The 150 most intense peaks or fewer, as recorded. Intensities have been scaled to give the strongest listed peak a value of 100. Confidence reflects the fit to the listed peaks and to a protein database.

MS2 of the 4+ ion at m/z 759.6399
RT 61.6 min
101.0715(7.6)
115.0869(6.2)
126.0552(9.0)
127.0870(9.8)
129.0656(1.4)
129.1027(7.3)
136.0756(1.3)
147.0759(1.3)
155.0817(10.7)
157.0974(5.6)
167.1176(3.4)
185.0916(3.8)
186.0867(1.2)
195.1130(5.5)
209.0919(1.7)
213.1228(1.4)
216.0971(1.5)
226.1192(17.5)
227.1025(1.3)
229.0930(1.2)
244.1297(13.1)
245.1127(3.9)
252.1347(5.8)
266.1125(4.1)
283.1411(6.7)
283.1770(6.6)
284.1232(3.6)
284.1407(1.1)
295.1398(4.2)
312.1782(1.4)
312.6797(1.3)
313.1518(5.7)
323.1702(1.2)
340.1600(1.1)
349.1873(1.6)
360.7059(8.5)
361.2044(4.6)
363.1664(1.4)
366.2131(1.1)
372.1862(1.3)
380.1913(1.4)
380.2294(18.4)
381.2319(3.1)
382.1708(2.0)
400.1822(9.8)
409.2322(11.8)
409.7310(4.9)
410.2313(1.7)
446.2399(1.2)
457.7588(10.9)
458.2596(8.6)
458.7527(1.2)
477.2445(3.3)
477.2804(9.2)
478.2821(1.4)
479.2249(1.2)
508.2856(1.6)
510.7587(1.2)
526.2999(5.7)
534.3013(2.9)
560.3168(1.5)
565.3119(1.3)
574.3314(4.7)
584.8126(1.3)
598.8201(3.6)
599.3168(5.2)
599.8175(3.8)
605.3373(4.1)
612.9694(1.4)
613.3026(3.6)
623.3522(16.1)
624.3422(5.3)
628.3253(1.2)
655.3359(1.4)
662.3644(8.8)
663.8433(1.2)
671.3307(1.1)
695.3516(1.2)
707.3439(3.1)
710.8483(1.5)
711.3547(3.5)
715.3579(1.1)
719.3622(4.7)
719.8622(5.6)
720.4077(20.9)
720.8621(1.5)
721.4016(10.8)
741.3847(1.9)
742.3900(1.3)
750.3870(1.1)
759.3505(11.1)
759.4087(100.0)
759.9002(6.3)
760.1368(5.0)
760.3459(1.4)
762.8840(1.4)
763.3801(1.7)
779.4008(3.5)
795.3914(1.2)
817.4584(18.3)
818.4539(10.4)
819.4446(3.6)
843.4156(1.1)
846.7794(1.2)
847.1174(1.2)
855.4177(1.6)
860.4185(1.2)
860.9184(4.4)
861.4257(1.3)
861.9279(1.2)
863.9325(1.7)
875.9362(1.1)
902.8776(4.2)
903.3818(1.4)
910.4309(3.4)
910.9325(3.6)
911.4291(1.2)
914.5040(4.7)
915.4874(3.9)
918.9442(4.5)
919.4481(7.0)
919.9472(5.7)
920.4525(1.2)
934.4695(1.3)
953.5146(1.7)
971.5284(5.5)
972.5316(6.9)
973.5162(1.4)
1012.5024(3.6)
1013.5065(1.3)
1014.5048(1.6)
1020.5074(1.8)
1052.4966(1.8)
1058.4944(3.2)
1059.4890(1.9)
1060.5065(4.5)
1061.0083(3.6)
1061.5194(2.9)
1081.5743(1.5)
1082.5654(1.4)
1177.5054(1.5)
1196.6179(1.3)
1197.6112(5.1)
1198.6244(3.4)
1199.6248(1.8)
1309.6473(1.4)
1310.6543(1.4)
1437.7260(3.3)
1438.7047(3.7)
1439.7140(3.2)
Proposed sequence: SARSPPGKPQGPPPQGGNQPQ[Deamidated]GPPPPPGKPQ - doubtful; SARSPPGKPQGPPPQGGN[Deamidated]QPQGPPPPPGKPQ - doubtful; SARSPPGKPQGPPPQGGNQ[Deamidated]PQGPPPPPGKPQ - doubtful; SARSPPGKPQGPPPQ[Deamidated]GGNQPQGPPPPPGKPQ - doubtful
Annotated peaks under the best match:
- 720.4077: y7
- 380.2294: int. PPGK
- 817.4584: y8
- 226.1192: y2-H2O
- 623.3522: y6
- 244.1297: y2
- 409.2322: y8²⁺
- 457.7588: y9²⁺
- 477.2804: int. PPGKP
- 458.2596: y9²⁺+i
- 360.7059: y7²⁺
- 101.0715: immonium Q
- 283.1411: int. PQG
- 283.1770: int. PGK
- 252.1347: int. PPG
- 526.2999: y5
- 971.5284: y10
- 599.3168: y12²⁺
- 409.7310: y8²⁺+i
- 574.3314: int. PPPPGK
- 914.5040: y9
- 361.2044: y7²⁺+i
- 605.3373: int. PPGKPQ
- 599.8175: y12²⁺+i
- 284.1232: int. PQ[Deamidated]G
- 477.2445: int. PQGPP
- 381.2319: int. PPGK+i
- 410.2313: y8²⁺+2i
- 508.2856: int. PGKPQ
- 349.1873: int. GPPP
- 129.0656: y1-H2O
- 478.2821: int. PPGKP+i
- 312.1782: y6²⁺
- 380.1913: int. PQGP
- 565.3119: int. PGKPQG
- 227.1025: y2-NH3
- 147.0759: y1
- 323.1702: int. PPQ
- 229.0930: int. GGN
- 446.2399: int. PPPPG
- 340.1600: int. NQP

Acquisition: The specimen is from Homo sapiens. Conditions of this sample: material: stimulated saliva; extract: LysC and trypsin digest; method: nano-LC C18 reversed phase, Q Exactive HF, top12 DDA HCD. The technique used to fragment the peptides was HCD.